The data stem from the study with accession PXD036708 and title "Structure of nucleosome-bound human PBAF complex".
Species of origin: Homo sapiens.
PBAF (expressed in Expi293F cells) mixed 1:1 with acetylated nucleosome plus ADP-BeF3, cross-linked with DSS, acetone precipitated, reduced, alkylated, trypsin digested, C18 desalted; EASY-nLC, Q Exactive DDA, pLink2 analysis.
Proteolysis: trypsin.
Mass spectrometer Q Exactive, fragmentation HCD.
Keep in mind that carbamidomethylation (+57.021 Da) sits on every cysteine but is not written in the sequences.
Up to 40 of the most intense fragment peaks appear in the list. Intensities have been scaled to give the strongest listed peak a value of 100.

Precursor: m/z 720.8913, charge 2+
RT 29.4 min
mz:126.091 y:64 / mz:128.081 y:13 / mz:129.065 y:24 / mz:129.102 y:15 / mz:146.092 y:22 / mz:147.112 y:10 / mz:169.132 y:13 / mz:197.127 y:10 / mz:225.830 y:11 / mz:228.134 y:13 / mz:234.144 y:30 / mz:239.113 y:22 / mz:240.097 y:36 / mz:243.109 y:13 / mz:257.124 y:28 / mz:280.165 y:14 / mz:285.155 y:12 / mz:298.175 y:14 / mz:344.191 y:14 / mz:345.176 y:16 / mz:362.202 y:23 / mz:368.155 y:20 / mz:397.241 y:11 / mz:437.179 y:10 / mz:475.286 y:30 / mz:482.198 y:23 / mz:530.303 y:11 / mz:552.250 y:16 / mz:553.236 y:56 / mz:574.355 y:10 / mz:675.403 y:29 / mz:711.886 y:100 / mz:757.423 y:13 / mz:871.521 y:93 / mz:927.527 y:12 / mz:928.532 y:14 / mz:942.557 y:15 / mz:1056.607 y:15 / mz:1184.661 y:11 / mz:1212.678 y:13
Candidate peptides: {"QQQNAPVTVIQSK": "confident"}
Elemental formula: C61H105N19O21
Monoisotopic mass: 1439.7732 Da
Precursor error: -3.6 ppm
Bonds covered: 10 of 12
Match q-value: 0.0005
From protein: AT-rich interactive domain-containing protein 2 (ARID2, Q68CP9)
Species: Homo sapiens
Observed mass: 1439.768 Da
Cleavage: one end was not made by the enzyme
Residues whose order the peaks leave open: P6-V7
Fragment assignments: 129.10 [y(1)-H2O] | 147.11 [y(1)] | 169.13 [int. PV-CO] | 197.13 [int. PV] | 234.14 [y(2)] | 239.11 [b(2)-H2O] | 240.10 [b(2)-NH3] | 243.11 [int. QN] | 257.12 [b(2)] | 280.17 [int. PVT-H2O] | 298.18 [int. PVT] | 344.19 [y(3)-H2O] | 345.18 [y(3)-NH3] | 362.20 [y(3)] | 368.16 [b(3)-NH3] | 397.24 [int. PVTV] | 475.29 [y(4)] | 482.20 [b(4)-NH3] | 552.25 [b(5)-H2O] | 553.24 [b(5)-NH3] | 574.36 [y(5)] | 675.40 [y(6)] | 711.89 [precursor-H2O²⁺] | 871.52 [y(8)] | 942.56 [y(9)] | 1056.61 [y(10)] | 1184.66 [y(11)]